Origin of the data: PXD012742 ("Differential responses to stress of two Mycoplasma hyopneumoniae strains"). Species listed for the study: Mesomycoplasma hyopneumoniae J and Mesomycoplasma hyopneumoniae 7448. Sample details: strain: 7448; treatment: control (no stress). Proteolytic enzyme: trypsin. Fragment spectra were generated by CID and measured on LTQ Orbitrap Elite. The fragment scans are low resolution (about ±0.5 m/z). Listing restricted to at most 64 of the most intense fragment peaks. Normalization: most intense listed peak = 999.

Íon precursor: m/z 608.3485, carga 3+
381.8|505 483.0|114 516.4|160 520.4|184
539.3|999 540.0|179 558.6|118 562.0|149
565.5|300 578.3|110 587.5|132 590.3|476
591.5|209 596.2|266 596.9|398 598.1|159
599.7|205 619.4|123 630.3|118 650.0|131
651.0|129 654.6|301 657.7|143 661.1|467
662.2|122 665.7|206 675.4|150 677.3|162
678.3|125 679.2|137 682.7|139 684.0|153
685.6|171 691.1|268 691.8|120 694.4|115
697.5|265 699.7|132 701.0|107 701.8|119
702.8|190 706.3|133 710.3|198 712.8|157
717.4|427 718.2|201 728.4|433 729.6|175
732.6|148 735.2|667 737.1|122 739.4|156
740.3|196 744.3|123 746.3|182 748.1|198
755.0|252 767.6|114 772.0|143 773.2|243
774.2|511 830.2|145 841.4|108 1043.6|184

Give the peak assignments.
y9++	539.3
y13++	774.2
y6++	381.8
y11++	661.1
b6-H2O	728.4
y12++	717.4
y10++	596.9
y14+++	565.5
y4	520.4
b6-H2O M+1	729.6
y8++	483.0

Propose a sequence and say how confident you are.
1. EFILKDLSDNKLIFK	0.99